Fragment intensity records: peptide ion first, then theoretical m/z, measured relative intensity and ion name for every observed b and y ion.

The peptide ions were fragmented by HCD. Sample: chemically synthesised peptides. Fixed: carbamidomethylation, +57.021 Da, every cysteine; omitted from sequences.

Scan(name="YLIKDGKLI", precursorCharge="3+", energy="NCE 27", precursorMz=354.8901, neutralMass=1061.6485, mz_array=[673.4243, 337.2158, 545.3293, 393.7578, 132.1019, 450.2999, 277.1547, 245.1860, 430.3024, 786.5084], intensity_array=[100, 46, 40, 34, 28, 26, 17, 14, 12, 10], assignment=["y6", "y6^2", "y5", "y7^2", "y1", "y8^2", "b2", "y2", "y4", "y7"])

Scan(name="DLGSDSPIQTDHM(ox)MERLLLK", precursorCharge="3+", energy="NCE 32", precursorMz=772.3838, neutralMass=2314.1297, mz_array=[1044.0166, 870.9604, 229.1183, 914.4764, 971.9899, 286.1397, 1015.5059, 1186.6436, 765.8920, 147.1128, 593.8254, 701.8627, 822.4340, 1402.7181, 260.1969, 373.1718, 1049.5846, 642.4661, 1530.7767, 1301.6704, 575.2308, 488.1987, 1014.4738, 187.1441], intensity_array=[100, 87, 77, 65, 35, 31, 23, 19, 18, 17, 12, 12, 11, 9, 9, 8, 8, 8, 7, 6, 4, 4, 4, 3], assignment=["y18^2", "y14^2", "b2", "y15^2", "y16^2", "b3", "y17^2", "y9", "y12^2", "y1", "y9^2", "y11^2", "y13^2", "y11", "y2", "b4", "y8", "y5", "y12", "y10", "b6", "b5", "b10", "y3^2"])

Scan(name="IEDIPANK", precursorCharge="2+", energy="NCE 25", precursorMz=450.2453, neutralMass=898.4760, mz_array=[429.2456, 657.3566, 243.1339, 786.3992, 358.1609, 542.3297, 261.1557, 471.2449, 332.1928, 147.1128, 393.7032, 639.3348, 568.2977, 329.1819, 271.6685, 753.3777], intensity_array=[100, 91, 64, 49, 36, 18, 7, 4, 3, 2, 1, 1, 1, 1, 1, 1], assignment=["y4", "y6", "b2", "y7", "b3", "y5", "y2", "b4", "y3", "y1", "y7^2", "b6", "b5", "y6^2", "y5^2", "b7"])

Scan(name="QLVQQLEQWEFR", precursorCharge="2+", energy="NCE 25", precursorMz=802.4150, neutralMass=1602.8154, mz_array=[894.4105, 1263.6117, 242.1499, 1007.4945, 341.2183, 1135.5531, 637.3093, 1362.6801, 765.3679, 322.1874, 451.2299, 632.3094, 469.2769, 175.1190, 681.8437, 597.3355, 710.4196, 839.4622, 967.5208, 1153.6000, 568.2802, 1282.6426, 738.3857, 1475.7642, 504.2509, 1429.7111], intensity_array=[100, 87, 86, 85, 79, 73, 60, 55, 54, 53, 49, 30, 28, 23, 19, 15, 13, 9, 7, 5, 5, 4, 3, 2, 2, 2], assignment=["y6", "y9", "b2", "y7", "b3", "y8", "y4", "y10", "y5", "y2", "y3", "y9^2", "b4", "y1", "y10^2", "b5", "b6", "b7", "b8", "b9", "y8^2", "b10", "y11^2", "y11", "y7^2", "b11"])